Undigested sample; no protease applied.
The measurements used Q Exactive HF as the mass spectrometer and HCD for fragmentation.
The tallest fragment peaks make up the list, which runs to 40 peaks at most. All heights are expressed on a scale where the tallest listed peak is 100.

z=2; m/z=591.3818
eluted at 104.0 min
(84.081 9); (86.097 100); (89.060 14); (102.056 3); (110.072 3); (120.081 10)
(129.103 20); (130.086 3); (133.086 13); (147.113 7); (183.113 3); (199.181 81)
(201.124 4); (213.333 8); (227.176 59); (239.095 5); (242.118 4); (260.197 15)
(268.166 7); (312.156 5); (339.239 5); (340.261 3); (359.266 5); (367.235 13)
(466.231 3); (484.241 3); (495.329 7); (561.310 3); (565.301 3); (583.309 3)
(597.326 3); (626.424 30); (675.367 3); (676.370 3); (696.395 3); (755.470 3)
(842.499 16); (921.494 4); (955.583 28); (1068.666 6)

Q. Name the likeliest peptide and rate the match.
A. ILLSEPGLVKL
Certainty: 99%
Competing matches: none found

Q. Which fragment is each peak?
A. 86.097 (Imm-L/I), 199.181 (a2), 227.176 (b2), 626.424 (y6), 955.583 (y9), 842.499 (y8), 260.197 (y2), 367.235 (internal PGLV), 84.081 (Imm-K-NH3), 268.166 (internal PGL), 495.329 (internal PGLVK), 1068.666 (y10), 359.266 (y3), 201.124 (internal LS), 755.470 (y7), 102.056 (Imm-E), 340.261 (b3), 183.113 (internal LS-H2O)

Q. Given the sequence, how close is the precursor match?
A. Computed m/z 591.3788, giving +5.0 ppm error.

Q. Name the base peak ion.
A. m/z 86.097 is Imm-L/I: the immonium ion of leucine or isoleucine.

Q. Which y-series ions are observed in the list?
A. y2, y3, y6, y7, y8, y9 and y10.

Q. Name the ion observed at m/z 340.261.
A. For m/z 340.261, the assignment is b3: the first 3 residues (ILL), charge 1+.